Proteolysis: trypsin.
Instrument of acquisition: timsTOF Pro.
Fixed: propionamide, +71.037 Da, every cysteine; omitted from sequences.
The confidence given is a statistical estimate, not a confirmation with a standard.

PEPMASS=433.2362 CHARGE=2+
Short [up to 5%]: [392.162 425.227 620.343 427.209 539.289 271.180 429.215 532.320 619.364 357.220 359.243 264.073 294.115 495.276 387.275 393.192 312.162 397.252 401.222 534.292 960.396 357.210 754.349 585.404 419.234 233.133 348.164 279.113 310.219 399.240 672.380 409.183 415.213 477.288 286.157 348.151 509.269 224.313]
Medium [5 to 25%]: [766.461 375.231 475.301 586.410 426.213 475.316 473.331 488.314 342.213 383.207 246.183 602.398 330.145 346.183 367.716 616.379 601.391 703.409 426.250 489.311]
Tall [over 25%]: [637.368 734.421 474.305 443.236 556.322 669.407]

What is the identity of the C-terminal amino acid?
R, that is, arginine.

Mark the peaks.
271.180: y2-NH3+, 367.716: y6++, 387.275: y3+, 392.162: b3+, 474.305: y4+, 619.364: y5-H2O+, 620.343: y5-NH3+, 637.368: y5+, 734.421: y6+

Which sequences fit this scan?
  MPYSVIR - 90%